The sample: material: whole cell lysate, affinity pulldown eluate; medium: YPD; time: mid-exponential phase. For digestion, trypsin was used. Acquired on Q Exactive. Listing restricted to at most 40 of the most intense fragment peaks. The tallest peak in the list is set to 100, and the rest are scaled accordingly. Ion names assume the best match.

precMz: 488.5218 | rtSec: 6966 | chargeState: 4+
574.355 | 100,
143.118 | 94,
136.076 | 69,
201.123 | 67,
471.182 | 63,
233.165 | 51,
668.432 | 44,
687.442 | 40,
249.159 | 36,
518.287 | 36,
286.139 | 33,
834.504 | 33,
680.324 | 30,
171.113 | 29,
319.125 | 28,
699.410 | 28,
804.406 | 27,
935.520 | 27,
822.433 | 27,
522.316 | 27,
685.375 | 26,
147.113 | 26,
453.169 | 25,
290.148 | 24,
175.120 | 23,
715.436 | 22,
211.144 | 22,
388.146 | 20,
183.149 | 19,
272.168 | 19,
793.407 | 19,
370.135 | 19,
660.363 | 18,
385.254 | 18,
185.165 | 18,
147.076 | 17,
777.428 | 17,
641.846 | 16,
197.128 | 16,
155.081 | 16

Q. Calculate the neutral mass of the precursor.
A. Taking the proton mass 1.00728 off the m/z and then multiplying by 4 gives 1950.058 Da.

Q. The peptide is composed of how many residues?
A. A total of 17 residues.

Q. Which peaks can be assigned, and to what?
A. y1 +R = 175.120, y2 +P = 272.168, y3 +L = 385.254, y4 +H = 522.316, y5 +Y = 685.375, y6 +H = 822.433, y7 +I = 935.520, y13^3 = 518.287, b2 +GL = 171.113, b3 +D = 286.139, y10-17^2 = 641.846, a2 = 143.118, imm(Y) = 136.076

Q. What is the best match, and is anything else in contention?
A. GLDIPGVQHVIHYHLPR
Match confidence: near certain
Other candidates: none in contention
Another precursor seems to contribute: AAFISALVGK [z=2] - y1 = 147.113, b3 = 290.148, y6 = 574.355, y7 = 687.442, y8 = 834.504